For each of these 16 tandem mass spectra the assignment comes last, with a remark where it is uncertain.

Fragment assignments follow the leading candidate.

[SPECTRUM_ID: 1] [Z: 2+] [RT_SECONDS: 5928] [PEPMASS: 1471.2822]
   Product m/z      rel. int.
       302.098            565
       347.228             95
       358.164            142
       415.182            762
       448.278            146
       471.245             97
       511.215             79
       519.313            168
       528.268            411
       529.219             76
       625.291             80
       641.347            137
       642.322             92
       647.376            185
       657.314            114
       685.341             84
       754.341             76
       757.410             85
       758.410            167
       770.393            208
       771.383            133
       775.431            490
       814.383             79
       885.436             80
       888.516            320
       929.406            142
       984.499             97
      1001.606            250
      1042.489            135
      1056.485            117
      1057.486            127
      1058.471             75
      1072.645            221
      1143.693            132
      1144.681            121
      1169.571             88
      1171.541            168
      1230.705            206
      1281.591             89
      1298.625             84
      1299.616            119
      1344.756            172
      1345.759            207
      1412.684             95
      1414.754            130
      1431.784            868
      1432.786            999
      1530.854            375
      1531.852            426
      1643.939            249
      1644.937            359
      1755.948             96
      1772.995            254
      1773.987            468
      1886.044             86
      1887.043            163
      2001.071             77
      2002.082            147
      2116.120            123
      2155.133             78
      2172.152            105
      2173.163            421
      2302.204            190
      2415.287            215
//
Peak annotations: y14 isotope = 1432.786, y14 = 1431.784, b3 = 415.182, b2 = 302.098, y7 = 775.431, y17 isotope = 1773.987, y15 isotope = 1531.852, b4 = 528.268, y15 = 1530.854, y16 isotope = 1644.937, y8 = 888.516, y17 = 1772.995, y9 = 1001.606, y16 = 1643.939, y10 = 1072.645, b6 = 770.393, y13 isotope = 1345.759, y12 = 1230.705, y6 = 647.376, y13 = 1344.756, y5 = 519.313, y7-NH3 = 758.410, y18 isotope = 1887.043, y19 isotope = 2002.082, y4 = 448.278, int. DIE = 358.164, b5 = 641.347, y14-NH3 = 1414.754, b9 isotope = 1057.486, b9 = 1056.485, y21 = 2172.152, int. DIEL = 471.245, y17-NH3 = 1755.948, y3 = 347.228, b11-NH3 = 1281.591, b10 = 1169.571, y18 = 1886.044, y7-H2O = 757.410, b11 = 1298.625, y21-NH3 = 2155.133, y19 = 2001.071
Peptide call: [Carbamidomethyl]-DELILEGNDIELVSNSAALIQQATTVK (0.55) or DE[Carbamidomethyl]LILEGNDIELVSNSAALIQQATTVK (0.10) or D[Carbamidomethyl]ELILEGNDIELVSNSAALIQQATTVK (0.05) or something else (0.30)
Too few site-determining ions to place the modification firmly.
Neutral mass: 2940.550 Da

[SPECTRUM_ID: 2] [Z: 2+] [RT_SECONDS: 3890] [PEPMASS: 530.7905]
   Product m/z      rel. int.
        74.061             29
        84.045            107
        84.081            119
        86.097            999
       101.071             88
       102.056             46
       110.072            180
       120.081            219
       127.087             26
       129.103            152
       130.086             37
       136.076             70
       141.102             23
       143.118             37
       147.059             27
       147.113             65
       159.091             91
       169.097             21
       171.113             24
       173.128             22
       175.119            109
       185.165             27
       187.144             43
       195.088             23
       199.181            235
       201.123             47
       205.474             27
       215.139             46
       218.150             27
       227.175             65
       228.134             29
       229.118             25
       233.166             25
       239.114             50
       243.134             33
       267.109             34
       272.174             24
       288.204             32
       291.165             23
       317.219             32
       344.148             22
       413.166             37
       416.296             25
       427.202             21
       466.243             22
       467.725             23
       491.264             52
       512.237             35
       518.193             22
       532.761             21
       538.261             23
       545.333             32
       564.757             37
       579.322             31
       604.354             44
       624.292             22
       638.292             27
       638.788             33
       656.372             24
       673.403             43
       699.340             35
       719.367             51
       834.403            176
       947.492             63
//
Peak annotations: imm L/I = 86.097, a2 = 199.181, y7 = 834.403, y1-H2O = 129.103, imm K-NH3 = 84.081, y1 = 147.113, b2 = 227.175, y8 = 947.492, y4 = 491.264, y6 = 719.367, y2-NH3 = 201.123, y5 = 604.354, y1-NH3 = 130.086, int. VA-CO = 143.118, y3 = 317.219, y2 = 218.150, int. LD = 229.118, int. VA = 171.113, int. LDD = 344.148, int. DDIC[Propionamide] = 518.193
Peptide call: ILDDIC[Propionamide]VAK (0.90)
Neutral mass: 1059.566 Da

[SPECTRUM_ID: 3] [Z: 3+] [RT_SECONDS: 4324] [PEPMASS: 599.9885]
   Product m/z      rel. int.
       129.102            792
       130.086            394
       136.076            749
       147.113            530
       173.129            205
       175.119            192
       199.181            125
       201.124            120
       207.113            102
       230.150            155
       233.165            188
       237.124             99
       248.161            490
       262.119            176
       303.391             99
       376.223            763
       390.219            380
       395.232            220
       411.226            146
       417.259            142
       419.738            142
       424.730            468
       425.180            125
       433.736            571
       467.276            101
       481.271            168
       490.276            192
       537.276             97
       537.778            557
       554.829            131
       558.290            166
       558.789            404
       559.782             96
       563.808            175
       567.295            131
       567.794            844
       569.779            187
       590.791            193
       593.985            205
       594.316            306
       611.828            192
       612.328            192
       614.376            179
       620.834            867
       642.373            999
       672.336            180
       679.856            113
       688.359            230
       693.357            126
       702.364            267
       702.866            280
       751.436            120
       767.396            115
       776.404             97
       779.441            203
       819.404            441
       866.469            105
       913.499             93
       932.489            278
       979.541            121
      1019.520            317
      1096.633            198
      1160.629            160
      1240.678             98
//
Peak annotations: b5 = 642.373, b10^2+ = 620.834, y1-H2O = 129.102, imm Y = 136.076, b7^2+ = 433.736, y1 = 147.113, y2 = 248.161, b7-H2O^2+ = 424.730, y6 = 819.404, y1-NH3 = 130.086, b6^2+ = 390.219, y8 = 1019.520, prec-NH3^3+ = 594.316, b11^2+ isotope = 702.866, y7 = 932.489, b11^2+ = 702.364, y3 = 395.232, int. SL-CO = 173.129, prec-H2O^3+ = 593.985, b6 = 779.441, b10-NH3^2+ = 612.328, b8^2+ = 490.276, b10-H2O^2+ = 611.828, a2 = 233.165, y5 = 672.336, a5 = 614.376, int. FN = 262.119, b9^2+ = 563.808, b8-H2O^2+ = 481.271, y4 = 558.290, y2-H2O = 230.150, b3 = 417.259, b11-H2O^2+ = 693.357, int. FNY = 425.180, b8 = 979.541, a6 = 751.436, int. SL = 201.124, b7 = 866.469
Peptide call: FLRPQHSLFNYFTK (0.99)
Neutral mass: 1796.944 Da

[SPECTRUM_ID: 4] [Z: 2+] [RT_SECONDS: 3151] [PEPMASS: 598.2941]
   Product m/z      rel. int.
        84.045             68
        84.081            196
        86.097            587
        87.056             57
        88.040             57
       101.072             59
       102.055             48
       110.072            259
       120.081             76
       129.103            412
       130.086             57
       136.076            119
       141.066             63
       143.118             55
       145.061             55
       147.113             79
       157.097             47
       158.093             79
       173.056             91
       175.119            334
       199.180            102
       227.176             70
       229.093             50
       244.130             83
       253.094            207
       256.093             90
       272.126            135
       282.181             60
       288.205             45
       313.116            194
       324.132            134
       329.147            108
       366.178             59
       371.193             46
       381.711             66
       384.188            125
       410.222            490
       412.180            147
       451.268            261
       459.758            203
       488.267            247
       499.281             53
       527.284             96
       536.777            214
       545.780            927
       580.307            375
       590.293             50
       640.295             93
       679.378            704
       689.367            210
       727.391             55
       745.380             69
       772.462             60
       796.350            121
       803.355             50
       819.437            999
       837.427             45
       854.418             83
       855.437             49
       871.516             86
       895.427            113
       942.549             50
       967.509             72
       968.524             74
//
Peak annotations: y5 = 679.378, imm L/I = 86.097, y4 = 580.307, y1 = 175.119, y3 = 451.268, b3 = 272.126, imm Y = 136.076, b4 = 329.147, b2 = 173.056, a3 = 244.130, y1-NH3 = 158.093, imm E-H2O = 84.045, a1 = 88.040, a2 = 145.061, imm E = 102.055, y2 = 288.205
Peptide call: DGVGM[Carbamidomethyl]VEYLR (0.70) or something else (0.30)
Neutral mass: 1194.574 Da

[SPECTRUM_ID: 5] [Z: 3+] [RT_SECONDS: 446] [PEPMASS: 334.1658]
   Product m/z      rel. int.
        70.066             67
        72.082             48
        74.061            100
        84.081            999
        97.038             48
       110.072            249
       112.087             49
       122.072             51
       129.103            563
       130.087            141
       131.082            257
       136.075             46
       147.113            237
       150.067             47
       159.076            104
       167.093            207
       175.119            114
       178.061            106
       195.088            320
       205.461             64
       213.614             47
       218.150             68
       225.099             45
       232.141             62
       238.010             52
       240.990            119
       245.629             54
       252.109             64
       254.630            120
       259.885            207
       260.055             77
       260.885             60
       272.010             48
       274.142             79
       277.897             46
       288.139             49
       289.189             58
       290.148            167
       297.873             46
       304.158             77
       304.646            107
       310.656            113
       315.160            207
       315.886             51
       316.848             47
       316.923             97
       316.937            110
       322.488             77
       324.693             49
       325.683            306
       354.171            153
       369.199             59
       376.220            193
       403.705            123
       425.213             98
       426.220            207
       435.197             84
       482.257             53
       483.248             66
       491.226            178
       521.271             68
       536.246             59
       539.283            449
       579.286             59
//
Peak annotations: b2 = 195.088, imm H = 110.072, y8^3+ = 315.160, a2 = 167.093, y4 = 426.220, y6^2+ = 354.171, y7^2+ = 403.705, y1 = 175.119, y5^2+ = 310.656, int. GHG = 252.109, y2 = 232.141, y3 = 369.199, b5^2+ = 288.139, imm R-NH3 = 112.087, imm V = 72.082, y4^2+ = 213.614
Peptide call: GHVSH[Carbamidomethyl]GHGR (0.70) or GHVSHGH[Carbamidomethyl]GR (0.05) or something else (0.25)
Too few site-determining ions to place the modification firmly.
Neutral mass: 999.476 Da

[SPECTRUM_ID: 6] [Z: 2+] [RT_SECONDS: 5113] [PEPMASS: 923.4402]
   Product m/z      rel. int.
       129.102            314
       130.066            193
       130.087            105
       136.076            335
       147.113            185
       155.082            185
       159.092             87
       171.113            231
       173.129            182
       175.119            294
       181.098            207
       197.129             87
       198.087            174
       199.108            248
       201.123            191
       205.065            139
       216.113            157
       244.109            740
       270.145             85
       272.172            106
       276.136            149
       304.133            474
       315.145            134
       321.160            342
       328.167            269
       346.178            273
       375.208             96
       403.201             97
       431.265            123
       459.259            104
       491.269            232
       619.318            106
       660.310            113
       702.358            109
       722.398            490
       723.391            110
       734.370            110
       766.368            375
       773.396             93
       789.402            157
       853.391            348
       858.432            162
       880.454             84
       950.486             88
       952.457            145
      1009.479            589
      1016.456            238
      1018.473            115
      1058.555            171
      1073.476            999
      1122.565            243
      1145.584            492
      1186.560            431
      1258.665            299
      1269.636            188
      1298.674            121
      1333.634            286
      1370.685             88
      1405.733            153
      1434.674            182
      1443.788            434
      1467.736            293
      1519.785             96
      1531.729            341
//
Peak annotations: y9 = 1073.476, b2 = 244.109, y9-CH4SO = 1009.479, y2-NH3 = 304.133, y10 = 1186.560, y6 = 766.368, y7 = 853.391, y2 = 321.160, y13 = 1531.729, imm Y = 136.076, y1-H2O = 129.102, y13-CH4SO = 1467.736, y11 = 1333.634, int. PTF = 346.178, int. PTF-H2O = 328.167, int. PT = 199.108, y10-CH4SO = 1122.565, y8 = 1016.456, y4 = 491.269, int. LG = 171.113, int. PT-H2O = 181.098, y11-CH4SO = 1269.636, y1 = 147.113, y12 = 1434.674, a2 = 216.113, y8-CH4SO = 952.457, b3 = 315.145, b6 = 660.310, y6-CH4SO = 702.358, y5 = 619.318, y1-NH3 = 130.087, int. PTFL = 459.259, b7 = 773.396, y12-CH4SO = 1370.685, imm W = 159.092, int. APT = 270.145
Peptide call: GWAPTFLGYSM[Oxidation]QGLC[Propionamide]K (0.90)
Neutral mass: 1844.866 Da

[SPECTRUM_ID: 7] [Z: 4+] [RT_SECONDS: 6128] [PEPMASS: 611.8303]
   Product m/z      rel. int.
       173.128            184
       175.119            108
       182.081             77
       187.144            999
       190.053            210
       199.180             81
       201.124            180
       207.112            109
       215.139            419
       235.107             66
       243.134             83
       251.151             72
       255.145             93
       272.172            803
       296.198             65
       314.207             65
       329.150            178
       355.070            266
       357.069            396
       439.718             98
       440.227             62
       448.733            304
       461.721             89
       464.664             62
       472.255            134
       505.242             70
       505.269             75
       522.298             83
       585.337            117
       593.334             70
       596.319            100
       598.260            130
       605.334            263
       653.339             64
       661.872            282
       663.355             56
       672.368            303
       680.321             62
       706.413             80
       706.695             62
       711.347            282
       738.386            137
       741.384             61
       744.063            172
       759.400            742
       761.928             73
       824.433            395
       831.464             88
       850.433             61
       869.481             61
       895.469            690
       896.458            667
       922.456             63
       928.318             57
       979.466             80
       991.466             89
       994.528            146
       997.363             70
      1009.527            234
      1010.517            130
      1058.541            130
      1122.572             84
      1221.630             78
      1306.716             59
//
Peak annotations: a2 = 187.144, y2 = 272.172, y7 = 759.400, y8 = 896.458, b2 = 215.139, y8^2+ = 448.733, y6 = 672.368, y12^2+ = 661.872, y11^2+ = 605.334, int. SI-CO = 173.128, int. SI = 201.124, y21^3+ = 744.063, y19^2+ = 994.528, y4 = 472.255, y5 = 585.337, y1 = 175.119, y16^3+ = 596.319, y2-NH3 = 255.145, b10-H2O = 991.466, b11 = 1122.572, int. LE = 243.134, y9^2+ = 505.269, y14^2+ = 761.928, int. IH = 251.151, int. SII = 314.207, int. SII-H2O = 296.198, b9 = 922.456, y8-NH3^2+ = 440.227, y7-H2O = 741.384, y19^3+ = 663.355
Peptide call: TLLEGSGLESIISIIHSSLAEPR and a sodium ion in place of a proton (+21.982 Da), position not fixed by the fragments (0.90)
Neutral mass: 2443.292 Da

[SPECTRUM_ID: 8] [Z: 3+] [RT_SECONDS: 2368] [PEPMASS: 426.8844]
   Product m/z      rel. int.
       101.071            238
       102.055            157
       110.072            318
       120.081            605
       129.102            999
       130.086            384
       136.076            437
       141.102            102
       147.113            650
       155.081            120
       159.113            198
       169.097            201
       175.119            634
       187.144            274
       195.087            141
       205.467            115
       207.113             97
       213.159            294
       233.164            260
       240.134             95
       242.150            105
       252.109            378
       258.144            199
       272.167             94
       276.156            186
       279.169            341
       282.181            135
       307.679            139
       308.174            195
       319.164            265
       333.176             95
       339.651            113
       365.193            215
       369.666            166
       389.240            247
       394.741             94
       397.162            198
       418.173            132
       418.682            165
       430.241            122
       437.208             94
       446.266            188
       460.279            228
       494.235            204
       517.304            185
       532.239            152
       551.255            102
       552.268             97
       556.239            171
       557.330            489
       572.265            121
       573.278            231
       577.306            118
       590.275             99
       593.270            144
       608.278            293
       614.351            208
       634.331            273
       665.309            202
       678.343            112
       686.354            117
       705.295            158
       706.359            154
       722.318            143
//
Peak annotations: y1-H2O = 129.102, y1 = 147.113, y5 = 557.330, y1-NH3 = 130.086, b2 = 252.109, y5^2+ = 279.169, imm H = 110.072, b5 = 608.278, y3 = 389.240, y4 = 460.279, b3 = 365.193, b4 = 494.235, y2-H2O = 258.144, y2 = 276.156, b6-NH3 = 705.295, imm E = 102.055, b6 = 722.318, int. PAL = 282.181
Peptide call: [Carbamidomethyl]-GHLENNPALEK (0.40) or GH[Carbamidomethyl]LENNPALEK (0.30) or something else (0.30)
Too few site-determining ions to place the modification firmly.
Neutral mass: 1277.631 Da

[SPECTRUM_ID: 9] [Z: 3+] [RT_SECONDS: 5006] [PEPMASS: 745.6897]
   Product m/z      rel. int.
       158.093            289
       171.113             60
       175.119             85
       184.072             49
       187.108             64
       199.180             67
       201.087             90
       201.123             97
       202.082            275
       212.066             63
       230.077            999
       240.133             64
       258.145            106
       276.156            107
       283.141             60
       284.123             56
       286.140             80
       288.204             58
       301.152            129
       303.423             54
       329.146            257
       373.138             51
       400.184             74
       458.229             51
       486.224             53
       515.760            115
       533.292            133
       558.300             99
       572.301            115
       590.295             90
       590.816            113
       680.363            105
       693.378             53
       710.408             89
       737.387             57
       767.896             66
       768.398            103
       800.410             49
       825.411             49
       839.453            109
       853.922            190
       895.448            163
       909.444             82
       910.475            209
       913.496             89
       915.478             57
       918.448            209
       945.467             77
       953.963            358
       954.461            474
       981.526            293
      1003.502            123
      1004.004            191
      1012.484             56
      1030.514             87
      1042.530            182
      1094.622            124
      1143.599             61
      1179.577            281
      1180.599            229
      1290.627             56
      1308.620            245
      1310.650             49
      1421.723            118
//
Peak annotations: b2 = 230.077, y17^2+ isotope = 954.461, y17^2+ = 953.963, y10 = 1179.577, a2 = 202.082, b3 = 329.146, y11 = 1308.620, y16^2+ = 918.448, y18^2+ isotope = 1004.004, y15^2+ = 853.922, y9 = 1042.530, y8 = 895.448, y5 = 533.292, a3 = 301.152, y18^2+ = 1003.502, y12 = 1421.723, y2 = 276.156, y2-H2O = 258.145, y6 = 680.363, y13^2+ isotope = 768.398, int. TV = 201.123, int. AE = 201.087, y10^2+ = 590.295, b9-H2O = 909.444, int. DVA = 286.140, b4 = 400.184, y13^2+ = 767.896, b2-H2O = 212.066, int. VA = 171.113, y11-H2O = 1290.627, int. AEGD = 373.138, y14^2+ = 825.411
Peptide call: [Carbamidomethyl]-GDVAEGDLIEHFSQFGTVEK (0.55) or GD[Carbamidomethyl]VAEGDLIEHFSQFGTVEK (0.15) or something else (0.30)
Too few site-determining ions to place the modification firmly.
Neutral mass: 2234.047 Da

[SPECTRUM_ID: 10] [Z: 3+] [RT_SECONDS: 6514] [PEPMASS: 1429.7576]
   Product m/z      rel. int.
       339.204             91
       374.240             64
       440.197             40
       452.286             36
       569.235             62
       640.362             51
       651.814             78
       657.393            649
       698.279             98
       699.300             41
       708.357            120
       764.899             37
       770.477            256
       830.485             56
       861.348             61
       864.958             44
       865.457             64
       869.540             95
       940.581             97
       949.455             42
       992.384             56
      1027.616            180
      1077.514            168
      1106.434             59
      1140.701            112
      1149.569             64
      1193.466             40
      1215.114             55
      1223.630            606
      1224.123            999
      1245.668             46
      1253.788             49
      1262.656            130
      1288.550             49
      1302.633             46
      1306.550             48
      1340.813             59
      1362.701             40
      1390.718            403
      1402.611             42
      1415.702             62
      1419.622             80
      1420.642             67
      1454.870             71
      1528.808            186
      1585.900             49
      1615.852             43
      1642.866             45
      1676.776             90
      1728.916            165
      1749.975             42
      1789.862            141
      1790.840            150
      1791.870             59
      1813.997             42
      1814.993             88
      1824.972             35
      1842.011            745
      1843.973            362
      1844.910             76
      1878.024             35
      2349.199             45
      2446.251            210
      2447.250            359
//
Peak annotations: -
Peptide call: no confident match
Neutral mass: 4286.251 Da

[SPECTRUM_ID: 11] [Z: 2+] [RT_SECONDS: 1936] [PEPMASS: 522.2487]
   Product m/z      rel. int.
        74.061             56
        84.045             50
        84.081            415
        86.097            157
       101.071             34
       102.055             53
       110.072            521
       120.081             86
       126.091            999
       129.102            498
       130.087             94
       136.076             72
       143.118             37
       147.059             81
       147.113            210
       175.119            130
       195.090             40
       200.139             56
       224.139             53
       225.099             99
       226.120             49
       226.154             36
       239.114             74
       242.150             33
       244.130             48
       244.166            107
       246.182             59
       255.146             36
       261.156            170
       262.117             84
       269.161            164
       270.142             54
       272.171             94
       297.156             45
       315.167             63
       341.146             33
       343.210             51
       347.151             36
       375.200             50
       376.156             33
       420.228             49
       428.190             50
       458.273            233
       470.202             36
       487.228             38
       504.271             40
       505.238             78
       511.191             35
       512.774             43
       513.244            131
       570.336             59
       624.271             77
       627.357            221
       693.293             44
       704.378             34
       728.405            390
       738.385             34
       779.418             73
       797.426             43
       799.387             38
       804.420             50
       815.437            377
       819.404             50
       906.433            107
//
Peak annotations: imm H = 110.072, y1-H2O = 129.102, imm K-NH3 = 84.081, y1 = 147.113, imm L/I = 86.097, prec-H2O^2+ = 513.244, y8 = 906.433, b2 = 225.099, y1-NH3 = 130.087, b6 = 624.271, y2 = 246.182, y7 = 819.404, y3 = 420.228, b5 = 511.191, y6 = 704.378
Peptide call: HSDGNLC[Propionamide]VK (0.75) or something else (0.25)
Neutral mass: 1042.483 Da

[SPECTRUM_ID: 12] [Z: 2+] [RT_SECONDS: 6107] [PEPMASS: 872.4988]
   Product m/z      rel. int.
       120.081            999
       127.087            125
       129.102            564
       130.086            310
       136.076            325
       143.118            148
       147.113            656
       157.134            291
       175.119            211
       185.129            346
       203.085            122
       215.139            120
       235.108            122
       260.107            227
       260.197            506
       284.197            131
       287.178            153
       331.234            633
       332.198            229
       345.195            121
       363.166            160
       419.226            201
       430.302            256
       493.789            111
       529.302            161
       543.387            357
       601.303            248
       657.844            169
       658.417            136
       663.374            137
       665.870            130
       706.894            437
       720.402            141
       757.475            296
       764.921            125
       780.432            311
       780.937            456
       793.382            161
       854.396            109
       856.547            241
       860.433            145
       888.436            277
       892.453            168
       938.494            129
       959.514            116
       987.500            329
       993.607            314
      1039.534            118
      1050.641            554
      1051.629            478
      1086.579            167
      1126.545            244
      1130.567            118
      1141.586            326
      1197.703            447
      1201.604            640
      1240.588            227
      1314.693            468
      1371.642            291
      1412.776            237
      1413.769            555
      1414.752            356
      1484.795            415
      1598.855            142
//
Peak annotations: imm F = 120.081, y1 = 147.113, b11 = 1201.604, y3 = 331.234, y1-H2O = 129.102, b13 = 1413.769, y10 = 1050.641, y2 = 260.197, b12 = 1314.693, y14^2+ isotope = 780.937, y11 = 1197.703, y13^2+ = 706.894, b14 = 1484.795, y5 = 543.387, b2 = 185.129, b9 = 987.500, y9 = 993.607, y14^2+ = 780.432, y1-NH3 = 130.086, y7 = 757.475, a2 = 157.134, b8 = 888.436, y4 = 430.302, b11^2+ = 601.303, y8 = 856.547, y13 = 1412.776, b3 = 332.198, b4 = 419.226, b12^2+ = 657.844, b10 = 1086.579, int. FSQ = 363.166, y12^2+ = 663.374, y6 = 658.417, int. IVA = 284.197, int. FS = 235.108, a9 = 959.514
Peptide call: ALFSQFGHVVDIVALK (0.99)
Neutral mass: 1742.983 Da

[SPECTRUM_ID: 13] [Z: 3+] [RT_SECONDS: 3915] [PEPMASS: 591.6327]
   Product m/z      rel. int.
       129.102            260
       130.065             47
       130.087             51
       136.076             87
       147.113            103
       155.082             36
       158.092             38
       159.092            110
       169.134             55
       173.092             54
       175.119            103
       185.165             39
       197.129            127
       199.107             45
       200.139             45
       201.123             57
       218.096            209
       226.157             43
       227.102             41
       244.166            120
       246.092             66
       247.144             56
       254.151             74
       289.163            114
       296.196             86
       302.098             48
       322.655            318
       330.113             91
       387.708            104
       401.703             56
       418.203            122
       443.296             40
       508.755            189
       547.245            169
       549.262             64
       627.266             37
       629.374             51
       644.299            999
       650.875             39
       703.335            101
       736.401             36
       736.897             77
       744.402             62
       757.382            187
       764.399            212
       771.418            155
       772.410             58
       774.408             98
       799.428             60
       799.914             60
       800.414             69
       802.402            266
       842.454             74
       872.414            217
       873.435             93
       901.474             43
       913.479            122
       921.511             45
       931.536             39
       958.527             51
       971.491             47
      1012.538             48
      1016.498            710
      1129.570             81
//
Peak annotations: y5 = 644.299, b9 = 1016.498, y5^2+ = 322.655, b7 = 802.402, y7 = 872.414, y13^2+ = 764.399, a2 = 218.096, b9^2+ = 508.755, y6 = 757.382, y4 = 547.245, y3 = 418.203, y2 = 289.163, y1 = 175.119, b6 = 703.335, a7 = 774.408, b10 = 1129.570, int. PGV = 254.151, y14^2+ isotope = 800.414, b2 = 246.092, b4 = 549.262, y14^2+ = 799.914, b7^2+ = 401.703, y8 = 971.491, int. PE-CO = 199.107, b8 = 901.474, int. PE = 227.102, y1-NH3 = 158.092, y5-NH3 = 627.266, int. PG = 155.082
Peptide call: [Carbamyl]-MAFRPGVVDLPEENR (0.80) or something else (0.20)
Neutral mass: 1771.876 Da

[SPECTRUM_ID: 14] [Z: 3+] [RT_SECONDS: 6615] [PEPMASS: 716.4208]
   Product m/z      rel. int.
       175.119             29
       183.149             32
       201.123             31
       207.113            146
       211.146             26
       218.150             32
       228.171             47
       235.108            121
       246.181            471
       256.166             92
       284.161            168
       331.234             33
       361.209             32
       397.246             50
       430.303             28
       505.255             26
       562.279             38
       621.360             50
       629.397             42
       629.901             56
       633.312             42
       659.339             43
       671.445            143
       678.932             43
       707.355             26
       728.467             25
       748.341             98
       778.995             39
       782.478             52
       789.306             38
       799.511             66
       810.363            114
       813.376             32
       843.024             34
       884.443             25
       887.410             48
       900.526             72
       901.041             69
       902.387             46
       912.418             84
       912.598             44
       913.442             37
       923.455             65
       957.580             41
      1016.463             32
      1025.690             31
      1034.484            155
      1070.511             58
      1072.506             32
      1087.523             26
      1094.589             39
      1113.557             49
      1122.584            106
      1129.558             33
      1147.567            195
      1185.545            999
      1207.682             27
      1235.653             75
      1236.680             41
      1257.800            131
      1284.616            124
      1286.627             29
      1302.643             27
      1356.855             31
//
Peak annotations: -
Peptide call: none found
Neutral mass: 2146.241 Da

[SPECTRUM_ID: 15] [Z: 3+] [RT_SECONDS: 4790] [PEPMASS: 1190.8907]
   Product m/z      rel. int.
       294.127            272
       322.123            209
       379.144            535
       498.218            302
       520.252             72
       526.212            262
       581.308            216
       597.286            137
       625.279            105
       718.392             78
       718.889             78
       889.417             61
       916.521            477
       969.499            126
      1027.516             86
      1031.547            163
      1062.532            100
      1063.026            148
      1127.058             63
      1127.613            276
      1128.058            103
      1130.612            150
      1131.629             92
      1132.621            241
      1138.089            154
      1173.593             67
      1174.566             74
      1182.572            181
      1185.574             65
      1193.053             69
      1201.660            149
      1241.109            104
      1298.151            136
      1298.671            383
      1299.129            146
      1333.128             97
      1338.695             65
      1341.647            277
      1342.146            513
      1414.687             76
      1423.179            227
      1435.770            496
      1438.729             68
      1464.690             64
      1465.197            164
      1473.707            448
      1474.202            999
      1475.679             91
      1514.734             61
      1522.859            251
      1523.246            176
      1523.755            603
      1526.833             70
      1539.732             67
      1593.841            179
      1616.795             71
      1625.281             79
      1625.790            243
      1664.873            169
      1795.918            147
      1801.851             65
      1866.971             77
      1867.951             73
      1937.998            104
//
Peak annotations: y28^2+ isotope = 1474.202, y29^2+ isotope = 1523.755, b3 = 379.144, y26^2+ isotope = 1342.146, y13 = 1435.770, y8 = 916.521, y28^2+ = 1473.707, a4 = 498.218, y26^2+ = 1341.647, a2 = 294.127, b4 = 526.212, y31^2+ isotope = 1625.790, y27^2+ = 1423.179, b2 = 322.123, y23-H2O^2+ = 1182.572, y15 = 1593.841, y29^2+ = 1523.246, y16 = 1664.873, y28-NH3^2+ = 1465.197, y9 = 1031.547, y10 = 1130.612, y11 = 1201.660, y21^2+ isotope = 1063.026, y17 = 1795.918, a5 = 597.286, y25^2+ = 1298.151, y19^2+ = 969.499, b5 = 625.279, y24^2+ = 1241.109, y19 = 1937.998, y21^2+ = 1062.532, y26-NH3^2+ = 1333.128, y31^2+ = 1625.281, y13^2+ isotope = 718.889, y13^2+ = 718.392, y18 = 1866.971, y27-NH3^2+ = 1414.687, int. PHAVD = 520.252, y31-NH3^2+ = 1616.795, y12 = 1338.695, y28-H2O^2+ = 1464.690, y22^2+ = 1127.058, y29-NH3^2+ = 1514.734
Peptide call: C[Propionamide]FGFVTYSNVEEADAAMAASPHAVDGNTVELKR (0.75) or something else (0.25)
Neutral mass: 3569.650 Da

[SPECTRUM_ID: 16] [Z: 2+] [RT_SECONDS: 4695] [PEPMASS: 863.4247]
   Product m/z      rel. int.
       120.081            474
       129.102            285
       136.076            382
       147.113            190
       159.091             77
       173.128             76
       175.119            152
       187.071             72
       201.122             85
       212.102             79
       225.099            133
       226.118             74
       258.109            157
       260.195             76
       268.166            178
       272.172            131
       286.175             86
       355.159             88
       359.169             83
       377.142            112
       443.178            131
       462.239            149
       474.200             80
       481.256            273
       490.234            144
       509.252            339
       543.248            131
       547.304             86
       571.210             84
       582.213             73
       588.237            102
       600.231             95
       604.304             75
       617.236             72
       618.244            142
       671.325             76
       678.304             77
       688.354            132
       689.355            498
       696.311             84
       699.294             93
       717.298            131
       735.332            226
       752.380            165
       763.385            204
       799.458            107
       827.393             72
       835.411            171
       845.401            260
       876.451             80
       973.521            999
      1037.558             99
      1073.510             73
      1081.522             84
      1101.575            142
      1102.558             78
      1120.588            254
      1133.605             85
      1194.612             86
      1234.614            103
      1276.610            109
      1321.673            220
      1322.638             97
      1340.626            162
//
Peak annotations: y8 = 973.521, imm F = 120.081, y1-H2O = 129.102, y9 = 1120.588, y11 = 1321.673, y6 = 763.385, y1 = 147.113, b3 = 258.109, y10 = 1234.614, b6-H2O = 588.237, y4 = 547.304, int. NFP = 359.169, b5-H2O = 474.200, y7 = 876.451, y9-H2O = 1102.558, y2 = 260.195, b2 = 187.071
Peptide call: EGAFSNFPISEE[Carbamidomethyl]TIK (0.65) or EGAFSNFPISE[Carbamidomethyl]ETIK (0.05) or something else (0.30)
Too few site-determining ions to place the modification firmly.
Neutral mass: 1724.835 Da

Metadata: The material is from Homo sapiens. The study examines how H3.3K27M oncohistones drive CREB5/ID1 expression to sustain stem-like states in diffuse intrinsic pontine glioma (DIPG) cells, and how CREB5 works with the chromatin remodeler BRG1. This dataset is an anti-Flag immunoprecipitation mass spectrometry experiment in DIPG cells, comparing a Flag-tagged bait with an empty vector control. Sample details: material: cells; extract: anti-Flag immunoprecipitation. Proteolysis was carried out with trypsin. How were the spectra acquired? On Q Exactive HF, using HCD.